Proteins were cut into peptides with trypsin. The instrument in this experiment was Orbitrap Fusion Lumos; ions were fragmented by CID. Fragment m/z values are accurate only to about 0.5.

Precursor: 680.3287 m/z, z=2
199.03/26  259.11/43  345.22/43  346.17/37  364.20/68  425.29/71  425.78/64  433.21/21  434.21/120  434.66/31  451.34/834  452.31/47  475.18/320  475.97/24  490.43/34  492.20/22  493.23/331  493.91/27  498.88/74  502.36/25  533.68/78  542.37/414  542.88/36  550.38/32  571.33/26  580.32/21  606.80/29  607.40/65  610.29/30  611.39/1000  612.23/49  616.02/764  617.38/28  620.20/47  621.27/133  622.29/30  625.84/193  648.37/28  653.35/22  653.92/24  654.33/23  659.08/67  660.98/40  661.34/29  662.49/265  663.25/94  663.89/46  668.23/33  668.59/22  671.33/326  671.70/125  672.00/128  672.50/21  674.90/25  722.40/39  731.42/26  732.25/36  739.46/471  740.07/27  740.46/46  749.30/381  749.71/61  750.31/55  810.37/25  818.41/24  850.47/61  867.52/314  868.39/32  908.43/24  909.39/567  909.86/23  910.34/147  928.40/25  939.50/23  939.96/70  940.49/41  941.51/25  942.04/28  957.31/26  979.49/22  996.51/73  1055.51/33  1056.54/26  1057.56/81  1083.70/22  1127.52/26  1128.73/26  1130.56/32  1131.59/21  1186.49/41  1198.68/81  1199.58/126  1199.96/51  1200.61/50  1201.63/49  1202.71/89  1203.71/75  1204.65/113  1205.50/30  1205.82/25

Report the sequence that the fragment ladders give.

Precursor (2+) at m/z 680.3287: neutral mass 1358.643 Da.

Stepping through the y ions from the C-terminus, beginning from water plus a proton (19.018):
y1 451.34: +432.32 = K(+304.21)
y2 611.39: +160.05 = C(+57.02)
y3 739.46: +128.07 = Q
y4 867.52: +128.06 = Q
y5 996.51: +128.99 = E
Between the last y ion and the whole peptide (MH+): 363.14 = a gap that this step does not resolve

b ladder (N-terminus first), start = proton (1.007):
b 364.20: +363.19 = a gap that this step does not resolve
b 493.23: +129.03 = E
b 621.27: +128.04 = Q
b 749.30: +128.03 = Q
b 909.39: +160.09 = C(+57.02)
End of the b ladder to MH+ - H2O: 432.25 = K(+304.21)

These singly charged ions give only part of the sequence: [363.19]EQQC[Carbamidomethyl]K[TMTpro].

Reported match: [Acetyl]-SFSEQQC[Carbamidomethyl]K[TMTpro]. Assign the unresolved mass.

The gap of 363.19 is [Acetyl]-SFS, calculated 363.143.
The whole peptide comes to 1358.646 Da, against 1358.643 measured.

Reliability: 0.99
Fragment annotation:
y1 +K[TMTpro]	451.34
y2 +C[Carbamidomethyl]	611.39
y3 +Q	739.46
y4 +Q	867.52
y5 +E	996.51
y6^2 +S	542.37
y7^2 +F	616.02
b3 +[Acetyl]-SFS	364.20
b4 +E	493.23
b5 +Q	621.27
b6 +Q	749.30
b7 +C[Carbamidomethyl]	909.39
y3-NH3	722.40
y4-NH3	850.47
y5-NH3	979.49
b2-H2O	259.11
b4-H2O	475.18
b6-H2O	731.42
b6-NH3	732.25
y4^2 or y1-NH3	434.21
prec-H2O^2	671.33
y1 13C	452.31
y2 13C	612.23
b5 13C	622.29
y4 13C	868.39